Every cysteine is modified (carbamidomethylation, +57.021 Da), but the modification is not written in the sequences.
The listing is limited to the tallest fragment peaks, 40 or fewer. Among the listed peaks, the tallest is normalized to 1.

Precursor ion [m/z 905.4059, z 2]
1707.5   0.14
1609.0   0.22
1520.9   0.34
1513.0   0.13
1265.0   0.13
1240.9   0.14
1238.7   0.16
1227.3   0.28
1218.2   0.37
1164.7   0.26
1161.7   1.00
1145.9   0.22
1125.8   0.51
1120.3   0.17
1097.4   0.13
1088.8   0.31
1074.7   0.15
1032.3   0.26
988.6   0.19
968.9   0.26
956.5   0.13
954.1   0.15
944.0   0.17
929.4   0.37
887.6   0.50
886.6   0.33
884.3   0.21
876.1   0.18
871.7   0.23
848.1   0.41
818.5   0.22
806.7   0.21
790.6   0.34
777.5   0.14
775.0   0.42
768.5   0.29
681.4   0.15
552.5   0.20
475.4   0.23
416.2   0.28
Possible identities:
- (+26)-SESELIDELSEDFDR (fair)
Measured neutral mass: 1808.797 Da
Interpreted peaks:
y4: 552.5
y5: 681.4
y6: 768.5
y9: 1125.8
y10: 1238.7
b8: 929.4
b13: 1520.9
b11-H2O: 1240.9

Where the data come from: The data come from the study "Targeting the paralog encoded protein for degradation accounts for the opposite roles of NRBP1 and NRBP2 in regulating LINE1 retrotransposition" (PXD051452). Species of origin: Homo sapiens. Recorded for this sample: strain: MCF-7; material: cells; extract: immunoprecipitate, in-gel trypsin digest. Digestion of the proteins employed trypsin. MS2 resolution: low (0.5 m/z tolerance).